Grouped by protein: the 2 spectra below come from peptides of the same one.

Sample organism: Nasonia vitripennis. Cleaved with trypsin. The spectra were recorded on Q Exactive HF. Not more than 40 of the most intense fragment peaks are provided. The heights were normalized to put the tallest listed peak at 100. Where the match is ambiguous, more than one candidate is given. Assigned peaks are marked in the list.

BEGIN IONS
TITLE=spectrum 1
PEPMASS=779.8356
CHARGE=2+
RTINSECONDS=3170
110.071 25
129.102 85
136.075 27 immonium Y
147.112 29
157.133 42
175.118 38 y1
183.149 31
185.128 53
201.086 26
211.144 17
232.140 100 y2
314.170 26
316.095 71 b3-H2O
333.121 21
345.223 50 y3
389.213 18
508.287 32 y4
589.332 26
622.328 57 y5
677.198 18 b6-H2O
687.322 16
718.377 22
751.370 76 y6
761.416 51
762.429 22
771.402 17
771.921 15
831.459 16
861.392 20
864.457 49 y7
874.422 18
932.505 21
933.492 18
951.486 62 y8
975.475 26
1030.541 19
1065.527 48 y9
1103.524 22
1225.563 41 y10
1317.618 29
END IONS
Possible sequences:
1) EGM(+15.99)C(+57.02)NSLENYIGR (99%)

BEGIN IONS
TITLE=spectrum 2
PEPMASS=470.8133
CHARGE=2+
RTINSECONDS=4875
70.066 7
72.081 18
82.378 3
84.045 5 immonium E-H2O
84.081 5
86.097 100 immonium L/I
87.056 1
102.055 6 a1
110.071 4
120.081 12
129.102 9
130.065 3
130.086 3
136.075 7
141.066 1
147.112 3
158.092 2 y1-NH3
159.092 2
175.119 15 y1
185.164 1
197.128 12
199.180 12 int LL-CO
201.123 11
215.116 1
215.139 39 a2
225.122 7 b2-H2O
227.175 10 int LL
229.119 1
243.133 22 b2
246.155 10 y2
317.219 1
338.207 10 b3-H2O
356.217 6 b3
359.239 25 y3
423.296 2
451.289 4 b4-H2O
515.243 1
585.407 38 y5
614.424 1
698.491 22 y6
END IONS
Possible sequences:
1) ELLLLLAR (99%)

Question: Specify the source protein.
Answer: Peptidase M14 domain-containing protein (A0A7M7QXF9).